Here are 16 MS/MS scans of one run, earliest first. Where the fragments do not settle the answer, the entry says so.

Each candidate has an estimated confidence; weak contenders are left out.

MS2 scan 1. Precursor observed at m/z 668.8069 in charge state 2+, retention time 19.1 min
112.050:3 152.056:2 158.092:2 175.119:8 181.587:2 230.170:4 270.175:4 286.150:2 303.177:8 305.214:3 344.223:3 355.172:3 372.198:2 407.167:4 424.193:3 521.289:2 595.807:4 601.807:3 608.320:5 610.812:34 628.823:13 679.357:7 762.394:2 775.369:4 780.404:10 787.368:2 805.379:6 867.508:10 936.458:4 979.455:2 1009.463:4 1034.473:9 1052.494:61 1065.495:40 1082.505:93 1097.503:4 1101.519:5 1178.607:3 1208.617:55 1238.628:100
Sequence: [TMTpro]-ESSATSS[Phospho]QR
Match confidence: medium
Runners-up: [TMTpro]-ESSATS[Phospho]SQR - very low
Protein match: Protein PRRC2B (Prrc2b, Q7TPM1); Measured neutral mass: 1335.599 Da
Annotation for the first candidate:
- y1-NH3, 158.092
- y1, 175.119
- y2-NH3, 286.150
- y2, 303.177
- cleaved tag, 305.214
- y3-H3PO4, 372.198
- b2, 521.289
- b3, 608.320
- b4, 679.357
- b5-H2O, 762.394
- b5, 780.404
- y8-H3PO4, 805.379
- b7-H3PO4, 936.458

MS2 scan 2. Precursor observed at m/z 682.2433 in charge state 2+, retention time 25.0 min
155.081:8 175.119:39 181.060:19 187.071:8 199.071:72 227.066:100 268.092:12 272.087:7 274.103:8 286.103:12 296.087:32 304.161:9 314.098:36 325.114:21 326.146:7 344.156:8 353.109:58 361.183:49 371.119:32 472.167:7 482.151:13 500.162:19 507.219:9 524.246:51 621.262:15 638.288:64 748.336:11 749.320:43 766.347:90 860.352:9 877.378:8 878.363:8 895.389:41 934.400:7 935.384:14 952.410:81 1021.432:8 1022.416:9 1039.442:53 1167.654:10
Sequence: [Acetyl]-S[Phospho]DSGEQNYGER
Match confidence: fairly high
Precursor error: -0.3 ppm; Cleavages seen: 9 of 10; Protein match: Transformer-2 protein homolog beta (Tra2b, P62996); Measured neutral mass: 1362.472 Da
Annotation:
- y1, 175.119
- GE internal, 187.071
- b2-H3PO4, 227.066
- SGE internal, 274.103
- y2, 304.161
- b3-H3PO4, 314.098
- y3-NH3, 344.156
- y3, 361.183
- b4-H3PO4, 371.119
- b5-H3PO4, 500.162
- y4-NH3, 507.219
- y4, 524.246
- y5-NH3, 621.262
- y5, 638.288
- y6-H2O, 748.336
- y6-NH3, 749.320
- y6, 766.347
- y7-H2O, 877.378
- y7-NH3, 878.363
- y7, 895.389
- y8-H2O, 934.400
- y8-NH3, 935.384
- y8, 952.410
- y9-H2O, 1021.432
- y9-NH3, 1022.416
- y9, 1039.442

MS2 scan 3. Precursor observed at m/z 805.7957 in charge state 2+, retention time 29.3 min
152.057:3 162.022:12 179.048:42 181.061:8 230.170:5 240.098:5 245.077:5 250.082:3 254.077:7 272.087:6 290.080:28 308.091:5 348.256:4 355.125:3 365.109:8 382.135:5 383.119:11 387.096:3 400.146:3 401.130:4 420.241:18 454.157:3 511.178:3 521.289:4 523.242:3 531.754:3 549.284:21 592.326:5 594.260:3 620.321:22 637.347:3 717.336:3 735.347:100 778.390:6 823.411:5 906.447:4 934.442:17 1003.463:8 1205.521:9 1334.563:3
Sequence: [TMTpro]-DEADAQS[Phospho]SDEC[Carbamidomethyl]
Match confidence: low
Runners-up: [TMTpro]-DEADAQSS[Phospho]DEC[Carbamidomethyl] - low
Protein match: DNA-directed RNA polymerase II subunit GRINL1A (Polr2m, Q6P6I6); Measured neutral mass: 1609.577 Da
Annotation for the first candidate:
- y1, 179.048
- DE internal, 245.077
- y2-H2O, 290.080
- y2, 308.091
- b1, 420.241
- a2, 521.289
- b2, 549.284
- a3, 592.326
- b3, 620.321
- b4-H2O, 717.336
- b4, 735.347
- a6, 906.447
- b6, 934.442
- b7-H3PO4, 1003.463
- b9-H3PO4, 1205.521
- b10-H3PO4, 1334.563

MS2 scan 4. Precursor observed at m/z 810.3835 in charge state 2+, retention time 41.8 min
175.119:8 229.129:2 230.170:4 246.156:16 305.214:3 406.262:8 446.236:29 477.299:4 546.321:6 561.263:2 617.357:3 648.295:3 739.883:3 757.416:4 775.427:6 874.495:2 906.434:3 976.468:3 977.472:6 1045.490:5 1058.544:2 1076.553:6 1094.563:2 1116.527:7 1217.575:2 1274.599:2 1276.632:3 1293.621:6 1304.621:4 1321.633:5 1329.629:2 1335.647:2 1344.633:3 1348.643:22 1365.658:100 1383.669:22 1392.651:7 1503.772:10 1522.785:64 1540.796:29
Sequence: [TMTpro]-TAS[Phospho]AGTVSDAEAR
Match confidence: high
Precursor error: +0.0 ppm; Cleavages seen: 8 of 12; Protein match: Ras association (RalGDS/AF-6) and pleckstrin homology domains 1 (Raph1, F2Z3U3); Measured neutral mass: 1618.752 Da
Annotation:
- y1, 175.119
- y2-NH3, 229.129
- y2, 246.156
- cleaved tag, 305.214
- b1, 406.262
- y4, 446.236
- b2, 477.299
- b3-H3PO4, 546.321
- y5, 561.263
- b4-H3PO4, 617.357
- y6, 648.295
- b6-H3PO4, 775.427
- b7-H3PO4, 874.495
- y10, 976.468
- y11-H3PO4, 1045.490
- b9-H3PO4, 1076.553
- y12-H3PO4, 1116.527
- b11-H3PO4, 1276.632

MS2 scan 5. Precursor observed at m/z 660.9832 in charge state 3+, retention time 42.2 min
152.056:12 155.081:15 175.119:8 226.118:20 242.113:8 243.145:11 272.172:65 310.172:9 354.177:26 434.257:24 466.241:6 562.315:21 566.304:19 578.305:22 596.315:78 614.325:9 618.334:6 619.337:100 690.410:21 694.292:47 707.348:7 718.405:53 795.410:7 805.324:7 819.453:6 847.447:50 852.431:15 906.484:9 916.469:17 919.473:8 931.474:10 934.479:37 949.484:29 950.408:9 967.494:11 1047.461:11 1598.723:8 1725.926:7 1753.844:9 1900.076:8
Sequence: [TMTpro]-EQGVESPGAQPASS[Phospho]PR
Match confidence: fairly high
Runners-up: [TMTpro]-EQGVESPGAQPAS[Phospho]SPR - very low
Precursor error: +0.2 ppm; Cleavages seen: 10 of 15; Protein match: Alpha-taxilin (Txlna, Q6PAM1); Measured neutral mass: 1979.928 Da
Annotation for the first candidate:
- PG internal, 155.081
- y1, 175.119
- QP internal, 226.118
- SPG internal, 242.113
- y2, 272.172
- PGAQ internal, 354.177
- b1, 434.257
- b2, 562.315
- y6-H3PO4, 596.315
- b3, 619.337
- a4, 690.410
- y6, 694.292
- b4, 718.405
- y8-H3PO4, 795.410
- y7-NH3, 805.324
- a5, 819.453
- b5, 847.447
- y9-H3PO4, 852.431
- a6, 906.484
- b6-H2O, 916.469
- b6, 934.479
- y10-H3PO4, 949.484
- y9, 950.408
- y10, 1047.461

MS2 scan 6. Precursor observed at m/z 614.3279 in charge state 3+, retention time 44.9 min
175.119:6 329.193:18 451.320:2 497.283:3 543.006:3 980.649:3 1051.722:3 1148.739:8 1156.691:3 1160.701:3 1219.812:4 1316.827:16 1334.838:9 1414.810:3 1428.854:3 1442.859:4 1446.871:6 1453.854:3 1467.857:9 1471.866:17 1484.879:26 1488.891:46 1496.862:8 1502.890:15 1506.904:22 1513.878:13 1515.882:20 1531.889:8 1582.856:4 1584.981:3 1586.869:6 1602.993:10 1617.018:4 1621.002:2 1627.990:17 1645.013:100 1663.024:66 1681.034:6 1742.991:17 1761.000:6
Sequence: [TMTpro]-K[TMTpro]SRVS[Phospho]VS[Phospho]PGR
Match confidence: fairly high
Precursor error: +0.0 ppm; Cleavages seen: 3 of 9; Protein match: Serine/arginine repetitive matrix protein 1 (Srrm1, Q52KI8); Measured neutral mass: 1839.962 Da
Annotation:
- y1, 175.119
- y3, 329.193
- y5-H3PO4, 497.283
- b3, 980.649
- b5-H3PO4, 1148.739
- b7-H3PO4, 1414.810

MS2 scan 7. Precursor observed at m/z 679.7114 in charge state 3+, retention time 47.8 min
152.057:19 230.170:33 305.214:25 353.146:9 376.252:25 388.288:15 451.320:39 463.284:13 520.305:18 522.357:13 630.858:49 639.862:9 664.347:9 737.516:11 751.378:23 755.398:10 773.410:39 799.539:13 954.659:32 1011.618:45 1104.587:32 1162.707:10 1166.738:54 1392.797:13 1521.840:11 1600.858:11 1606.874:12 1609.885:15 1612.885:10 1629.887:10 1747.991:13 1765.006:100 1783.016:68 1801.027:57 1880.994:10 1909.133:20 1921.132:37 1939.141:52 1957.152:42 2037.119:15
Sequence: [TMTpro]-ASGPSS[Phospho]PDK[TMTpro]AK[TMTpro]
Match confidence: fairly high
Runners-up: [TMTpro]-ASGPS[Phospho]SPDK[TMTpro]AK[TMTpro] - very low
Precursor error: -0.1 ppm; Cleavages seen: 7 of 10; Protein match: Trinucleotide repeat-containing gene 18 protein (Tnrc18, Q80WC3); Measured neutral mass: 2036.112 Da
Annotation for the first candidate:
- cleaved tag, 305.214
- b1, 376.252
- y1, 451.320
- b2, 463.284
- b3, 520.305
- y2, 522.357
- b6-H3PO4, 773.410
- y3, 954.659
- y5, 1166.738
- precursor, 2037.119

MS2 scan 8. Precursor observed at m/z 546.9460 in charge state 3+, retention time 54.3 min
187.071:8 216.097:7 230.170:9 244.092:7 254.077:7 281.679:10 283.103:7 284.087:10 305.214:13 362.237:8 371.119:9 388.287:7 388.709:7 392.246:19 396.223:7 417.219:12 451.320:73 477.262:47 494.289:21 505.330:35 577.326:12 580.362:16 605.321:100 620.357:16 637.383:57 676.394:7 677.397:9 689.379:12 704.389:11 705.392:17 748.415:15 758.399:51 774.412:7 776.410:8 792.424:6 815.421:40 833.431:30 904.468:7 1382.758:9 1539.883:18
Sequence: [TMTpro]-SLDS[Phospho]SGAGEK[TMTpro]
Match confidence: medium
Runners-up: [TMTpro]-SLDSS[Phospho]GAGEK[TMTpro] - very low
Protein match: Bcl-2-like protein 13 (Bcl2l13, P59017); Measured neutral mass: 1637.816 Da
Annotation for the first candidate:
- SGA internal, 216.097
- y2-H2O(2+), 281.679
- cleaved tag, 305.214
- b1, 392.246
- y1, 451.320
- b2, 505.330
- y2, 580.362
- b3, 620.357
- y3, 637.383
- b4-H3PO4, 689.379
- y5-NH3, 748.415
- b5-H3PO4, 776.410
- b6-H3PO4, 833.431
- b7-H3PO4, 904.468

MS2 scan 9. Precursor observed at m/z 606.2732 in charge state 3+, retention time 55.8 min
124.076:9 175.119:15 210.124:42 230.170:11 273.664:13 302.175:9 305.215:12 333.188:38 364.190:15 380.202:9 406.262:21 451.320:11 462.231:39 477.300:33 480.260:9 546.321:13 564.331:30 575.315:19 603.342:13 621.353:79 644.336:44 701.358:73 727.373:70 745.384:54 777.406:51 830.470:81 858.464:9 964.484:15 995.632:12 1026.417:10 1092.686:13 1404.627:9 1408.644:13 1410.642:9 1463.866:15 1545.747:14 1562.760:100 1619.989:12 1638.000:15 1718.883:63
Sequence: [TMTpro]-TASGSS[Phospho]VTS[Phospho]LEGTR
Match confidence: low
Runners-up: [TMTpro]-TASGS[Phospho]SVTS[Phospho]LEGTR - low
Protein match: Protein NDRG1 (Ndrg1, Q62433); Measured neutral mass: 1815.798 Da
Annotation for the first candidate:
- y1, 175.119
- cleaved tag, 305.215
- y3, 333.188
- b1, 406.262
- y4, 462.231
- b2, 477.300
- b3-H2O, 546.321
- b3, 564.331
- y5, 575.315
- b4-H2O, 603.342
- b4, 621.353
- y6-H3PO4, 644.336
- y7-H3PO4, 745.384
- b6-H3PO4, 777.406

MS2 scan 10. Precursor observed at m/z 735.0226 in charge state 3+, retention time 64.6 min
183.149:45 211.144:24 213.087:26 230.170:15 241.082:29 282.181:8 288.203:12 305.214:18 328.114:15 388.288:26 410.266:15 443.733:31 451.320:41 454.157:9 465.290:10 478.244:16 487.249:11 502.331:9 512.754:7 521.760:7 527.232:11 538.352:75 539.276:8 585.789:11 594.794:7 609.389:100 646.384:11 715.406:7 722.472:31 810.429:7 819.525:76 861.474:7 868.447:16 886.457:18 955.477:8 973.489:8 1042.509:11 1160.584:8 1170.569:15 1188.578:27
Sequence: [Acetyl]-S[Phospho]ESGSK[TMTpro]S[Phospho]SQPLASK[TMTpro]
Match confidence: very low
Runners-up: [Acetyl]-S[Phospho]ESGSK[TMTpro]SS[Phospho]QPLASK[TMTpro] - very low; [Acetyl]-S[Phospho]ESGS[Phospho]K[TMTpro]SSQPLASK[TMTpro] - very low; [Acetyl]-SES[Phospho]GSK[TMTpro]S[Phospho]SQPLASK[TMTpro] - very low
Measured neutral mass: 2202.046 Da
Annotation for the first candidate:
- PL-CO internal, 183.149
- PL internal, 211.144
- b2-H3PO4, 241.082
- PLA internal, 282.181
- cleaved tag, 305.214
- b3-H3PO4, 328.114
- y5(2+), 410.266
- y1, 451.320
- y6-H2O(2+), 465.290
- y2, 538.352
- y3, 609.389
- y4, 722.472
- y5, 819.525

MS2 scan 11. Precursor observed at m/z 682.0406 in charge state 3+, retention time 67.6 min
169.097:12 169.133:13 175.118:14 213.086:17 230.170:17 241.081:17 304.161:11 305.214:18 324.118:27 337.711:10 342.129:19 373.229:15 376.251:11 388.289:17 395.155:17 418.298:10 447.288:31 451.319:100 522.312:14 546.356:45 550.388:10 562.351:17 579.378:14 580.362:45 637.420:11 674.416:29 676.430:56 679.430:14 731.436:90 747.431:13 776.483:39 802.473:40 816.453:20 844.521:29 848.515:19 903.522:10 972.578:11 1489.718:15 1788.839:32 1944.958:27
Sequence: [TMTpro]-AAVQGLQATGS[Phospho]PQK[TMTpro]
Match confidence: high
Precursor error: -0.6 ppm; Cleavages seen: 10 of 13; Protein match: Zinc finger protein 213 (Zfp213, E9QAW0); Measured neutral mass: 2043.100 Da
Annotation:
- cleaved tag, 305.214
- y4-H3PO4(2+), 373.229
- b1, 376.251
- b2, 447.288
- y1, 451.319
- b3, 546.356
- y2-NH3, 562.351
- y2, 579.378
- b4, 674.416
- y3, 676.430
- b5, 731.436
- y5-H3PO4, 802.473
- b6, 844.521
- y6-H3PO4, 903.522
- b7, 972.578

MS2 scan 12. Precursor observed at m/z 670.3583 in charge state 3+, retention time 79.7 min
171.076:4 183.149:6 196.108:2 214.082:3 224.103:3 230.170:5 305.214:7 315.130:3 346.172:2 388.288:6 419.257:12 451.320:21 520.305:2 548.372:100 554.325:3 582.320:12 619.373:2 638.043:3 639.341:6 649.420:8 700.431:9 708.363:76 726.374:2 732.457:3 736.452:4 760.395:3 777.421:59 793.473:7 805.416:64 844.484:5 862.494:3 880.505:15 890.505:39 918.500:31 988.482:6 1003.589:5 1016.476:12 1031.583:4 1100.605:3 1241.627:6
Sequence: [TMTpro]-NYGS[Phospho]PLISGSTPK[TMTpro]
Match confidence: high
Precursor error: +0.2 ppm; Cleavages seen: 10 of 12; Protein match: Mediator of RNA polymerase II transcription subunit 1 (Med1, Q925J9); Measured neutral mass: 2008.053 Da
Annotation:
- cleaved tag, 305.214
- b1, 419.257
- y1, 451.320
- y2, 548.372
- a2, 554.325
- b2, 582.320
- b3, 639.341
- y3, 649.420
- b4-H3PO4, 708.363
- y4, 736.452
- y5, 793.473
- b5-H3PO4, 805.416
- y6-H2O, 862.494
- y6, 880.505
- b6-H3PO4, 918.500
- a6, 988.482
- b6, 1016.476
- b7-H3PO4, 1031.583

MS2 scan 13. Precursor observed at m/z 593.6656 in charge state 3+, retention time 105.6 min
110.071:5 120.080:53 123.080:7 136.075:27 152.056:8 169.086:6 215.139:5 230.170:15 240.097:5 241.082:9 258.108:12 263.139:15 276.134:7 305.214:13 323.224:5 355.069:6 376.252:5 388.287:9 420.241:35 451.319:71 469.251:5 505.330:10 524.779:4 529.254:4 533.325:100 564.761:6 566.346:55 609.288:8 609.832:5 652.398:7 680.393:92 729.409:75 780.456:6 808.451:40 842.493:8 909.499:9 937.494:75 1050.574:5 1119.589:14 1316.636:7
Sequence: [TMTpro]-DIFQEIYDK[TMTpro]
Match confidence: high
Precursor error: +0.1 ppm; Cleavages seen: 8 of 8; Protein match: Isocitrate dehydrogenase [NADP] cytoplasmic (Idh1, O88844); Measured neutral mass: 1777.975 Da
Annotation:
- imm F, 120.080
- imm Y, 136.075
- QE-H2O internal, 240.097
- QE internal, 258.108
- FQ internal, 276.134
- cleaved tag, 305.214
- b1, 420.241
- y1, 451.319
- a2, 505.330
- b2, 533.325
- y2, 566.346
- a3, 652.398
- b3, 680.393
- y3, 729.409
- a4, 780.456
- b4, 808.451
- y4, 842.493
- a5, 909.499
- b5, 937.494
- b6, 1050.574

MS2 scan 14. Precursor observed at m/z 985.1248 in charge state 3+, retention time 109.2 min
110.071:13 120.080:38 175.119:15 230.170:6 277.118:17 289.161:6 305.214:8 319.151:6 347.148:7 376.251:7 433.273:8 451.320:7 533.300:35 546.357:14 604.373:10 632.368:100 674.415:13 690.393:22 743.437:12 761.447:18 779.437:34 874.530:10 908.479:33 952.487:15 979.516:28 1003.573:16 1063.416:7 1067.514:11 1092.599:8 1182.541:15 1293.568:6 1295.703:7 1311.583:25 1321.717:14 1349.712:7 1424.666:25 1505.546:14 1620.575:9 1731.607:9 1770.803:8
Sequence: [TMTpro]-AGLQSLETSGHLEDDFDM[Oxidation]FALT[Phospho]R
Match confidence: low
Runners-up: [TMTpro]-AGLQSLETS[Phospho]GHLEDDFDM[Oxidation]FALTR - very low; [TMTpro]-AGLQSLET[Phospho]SGHLEDDFDM[Oxidation]FALTR - very low
Protein match: Target of Myb1 membrane trafficking protein (Tom1, O88746); Measured neutral mass: 2952.353 Da
Annotation for the first candidate:
- imm H, 110.071
- imm F, 120.080
- y1, 175.119
- cleaved tag, 305.214
- b1, 376.251
- b2, 433.273
- b3, 546.357
- b4, 674.415
- b5-H2O, 743.437
- b5, 761.447
- b6, 874.530
- b7, 1003.573

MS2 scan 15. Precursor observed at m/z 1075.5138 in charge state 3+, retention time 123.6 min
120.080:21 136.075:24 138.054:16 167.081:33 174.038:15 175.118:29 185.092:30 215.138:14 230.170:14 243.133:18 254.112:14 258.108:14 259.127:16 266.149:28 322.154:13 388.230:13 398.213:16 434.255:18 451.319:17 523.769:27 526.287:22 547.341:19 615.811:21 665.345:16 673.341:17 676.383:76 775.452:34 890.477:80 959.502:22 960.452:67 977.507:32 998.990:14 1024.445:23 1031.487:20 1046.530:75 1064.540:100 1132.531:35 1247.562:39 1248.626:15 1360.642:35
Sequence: [TMTpro]-EIEVDSSPSVLEILDTAGTEQFAS[Phospho]M[Oxidation]R
Match confidence: medium
Runners-up: [TMTpro]-EIEVDSSPSVLEILDTAGT[Phospho]EQFASM[Oxidation]R - very low
Measured neutral mass: 3223.520 Da
Annotation for the first candidate:
- imm F, 120.080
- SP-H2O internal, 167.081
- y1, 175.118
- SP internal, 185.092
- IE-CO internal, 215.138
- IE internal, 243.133
- EQ internal, 258.108
- y2, 322.154
- b1, 434.255
- PSVLE internal, 526.287
- b2, 547.341
- b3, 676.383
- b4, 775.452
- b5, 890.477
- b6-H2O, 959.502
- b6, 977.507
- y9-H3PO4, 1024.445
- b7-H2O, 1046.530
- b7, 1064.540
- b9, 1248.626

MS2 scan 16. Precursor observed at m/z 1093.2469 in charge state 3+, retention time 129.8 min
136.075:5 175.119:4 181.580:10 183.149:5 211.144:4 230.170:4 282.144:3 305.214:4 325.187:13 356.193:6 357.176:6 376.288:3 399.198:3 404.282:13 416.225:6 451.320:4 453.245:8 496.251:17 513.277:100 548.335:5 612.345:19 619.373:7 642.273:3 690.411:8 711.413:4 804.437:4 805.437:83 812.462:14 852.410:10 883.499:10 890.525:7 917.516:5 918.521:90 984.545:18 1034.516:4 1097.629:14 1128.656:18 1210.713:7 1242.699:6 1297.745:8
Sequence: [TMTpro]-VGSAADIPINIS[Phospho]ETDLSLLTATVVPPSGR
Match confidence: low
Runners-up: [TMTpro]-VGSAADIPINISET[Phospho]DLSLLTATVVPPSGR - very low
Protein match: Filamin-A (Flna, Q8BTM8); Measured neutral mass: 3276.719 Da
Annotation for the first candidate:
- y1, 175.119
- IP-CO internal, 183.149
- IP internal, 211.144
- PPS internal, 282.144
- cleaved tag, 305.214
- PIN internal, 325.187
- a1, 376.288
- y4-NH3, 399.198
- b1, 404.282
- y4, 416.225
- y5-NH3, 496.251
- y5, 513.277
- b3, 548.335
- y6, 612.345
- b4, 619.373
- b5, 690.411
- y7, 711.413
- b6, 805.437
- y8, 812.462
- y9, 883.499
- a7, 890.525
- b7, 918.521
- y10, 984.545
- y11, 1097.629
- b9, 1128.656
- y12, 1210.713
- b10, 1242.699
- y13, 1297.745

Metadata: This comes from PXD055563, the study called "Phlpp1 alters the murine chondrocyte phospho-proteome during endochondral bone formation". The sample under study is from Mus musculus. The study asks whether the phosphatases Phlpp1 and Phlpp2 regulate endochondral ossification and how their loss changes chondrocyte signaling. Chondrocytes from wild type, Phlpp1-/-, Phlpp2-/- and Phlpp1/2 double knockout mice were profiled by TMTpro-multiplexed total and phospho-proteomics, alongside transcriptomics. Recorded for this sample: material: chondrocytes; extract: phosphopeptide enriched (Fe-NTA); fraction: 03. For digestion, trypsin was used. The experiment used Orbitrap Fusion Lumos as its mass spectrometer.